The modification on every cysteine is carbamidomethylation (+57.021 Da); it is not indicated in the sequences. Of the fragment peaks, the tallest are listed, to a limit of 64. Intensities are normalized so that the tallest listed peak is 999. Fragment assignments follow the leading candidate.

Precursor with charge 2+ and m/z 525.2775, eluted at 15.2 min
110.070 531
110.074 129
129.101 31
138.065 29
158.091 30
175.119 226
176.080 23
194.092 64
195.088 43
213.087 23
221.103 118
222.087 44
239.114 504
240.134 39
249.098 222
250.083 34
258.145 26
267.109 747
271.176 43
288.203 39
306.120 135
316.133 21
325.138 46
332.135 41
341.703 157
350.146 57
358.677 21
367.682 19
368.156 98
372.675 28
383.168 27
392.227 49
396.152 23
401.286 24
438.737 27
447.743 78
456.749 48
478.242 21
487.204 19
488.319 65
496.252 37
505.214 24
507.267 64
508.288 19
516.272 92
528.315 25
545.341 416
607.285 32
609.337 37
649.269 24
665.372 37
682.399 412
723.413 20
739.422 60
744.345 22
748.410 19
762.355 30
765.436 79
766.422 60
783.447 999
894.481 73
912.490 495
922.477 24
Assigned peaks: y1 at 175.119; y2 at 288.203; y3 at 401.286; y4 at 488.319; y5 at 545.341; y6 at 682.399; y6++ at 341.703; y7 at 783.447; y7++ at 392.227; y8 at 912.490; y8++ at 456.749; b2 at 267.109; b3 at 368.156; b4 at 505.214; b6 at 649.269; b6++ at 325.138; b7 at 762.355; y1-NH3 at 158.091; y2-NH3 at 271.176; y5-NH3 at 528.315; y6-NH3 at 665.372; y7-H2O at 765.436; y7-NH3 at 766.422; y8-H2O at 894.481; y8-H2O++ at 447.743; b2-H2O at 249.098; b2-NH3 at 250.083; b3-H2O at 350.146; b4-H2O at 487.204; b6-H2O++ at 316.133; b7-H2O at 744.345; b7-H2O++ at 372.675; a2 at 239.114; p-H2O++ at 516.272; internal HG at 195.088; internal GSL-H2O at 240.134; internal GSL at 258.145; internal THGS at 383.168; H immonium at 110.070
Possible sequences:
#1 HQ(deam)THGSLLR [firm, 99%]
PTMs: deamidation on Q2
Calculated monoisotopic mass: 1048.5414 Da
Error: -0.9 ppm
Intensity explained: 85%
Measured neutral mass: 1048.540 Da
Order taken from the database: none

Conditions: In terms of species, the sample is from Homo sapiens. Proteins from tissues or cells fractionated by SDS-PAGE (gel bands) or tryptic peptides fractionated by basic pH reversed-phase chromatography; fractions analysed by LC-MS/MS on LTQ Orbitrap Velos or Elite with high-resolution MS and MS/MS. Sample conditions: clinical group: histologically normal; time: adult; material: urinary bladder; extract: basic reversed-phase peptide fractionation; method: basic reversed-phase fractionation, LTQ Orbitrap Elite; fraction: 23. Peptides were generated by digestion with trypsin. Fragmentation | HCD.